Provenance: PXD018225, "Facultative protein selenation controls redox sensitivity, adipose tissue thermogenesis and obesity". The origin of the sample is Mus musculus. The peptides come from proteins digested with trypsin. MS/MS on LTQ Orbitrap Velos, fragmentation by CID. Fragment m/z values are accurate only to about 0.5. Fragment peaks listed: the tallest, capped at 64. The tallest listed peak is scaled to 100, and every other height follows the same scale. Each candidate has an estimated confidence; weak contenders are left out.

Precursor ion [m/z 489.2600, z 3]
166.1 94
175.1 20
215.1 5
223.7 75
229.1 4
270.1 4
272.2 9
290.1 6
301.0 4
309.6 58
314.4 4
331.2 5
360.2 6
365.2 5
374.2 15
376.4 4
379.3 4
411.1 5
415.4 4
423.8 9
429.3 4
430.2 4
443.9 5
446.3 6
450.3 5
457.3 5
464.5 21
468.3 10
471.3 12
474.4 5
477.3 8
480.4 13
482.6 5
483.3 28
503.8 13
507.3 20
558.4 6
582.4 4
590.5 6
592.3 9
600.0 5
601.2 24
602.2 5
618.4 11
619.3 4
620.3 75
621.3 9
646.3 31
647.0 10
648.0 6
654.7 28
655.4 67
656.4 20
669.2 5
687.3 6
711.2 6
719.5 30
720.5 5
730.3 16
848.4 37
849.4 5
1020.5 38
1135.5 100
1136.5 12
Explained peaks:
y1	175.1
y2	331.2
y2++	166.1
y3	446.3
y3++	223.7
y5++	309.6
y6++	374.2
y7++	423.8
y8++	480.4
y10++	590.5
b2	450.3
b3	507.3
b4	620.3
b5	719.5
b5++	360.2
b6	848.4
b8	1020.5
b9	1135.5
b10++	646.3
y3-NH3	429.3
y6-NH3	730.3
y6-H2O++	365.2
y8-H2O++	471.3
a4	592.3
prec-H2O+++	483.3
b4 isotope	621.3
b5 isotope	720.5
b6 isotope	849.4
b9 isotope	1136.5
Rank 1: [+229.1629]-GYGLVEGDDRR - confident, 99%
PTMs: a TMT 6/10/11-plex tag on the N-terminus; Calculated monoisotopic mass: 1464.7524 Da; Error: +3.9 ppm; Intensity explained: 69%; Bond coverage: 9 of 10; Protein match: Supervillin (Svil, Q8K4L3); Position in protein: 1691-1701; Taxon: Mus musculus; Measured neutral mass: 1464.758 Da; Order not fixed by the main ion series: G7-D8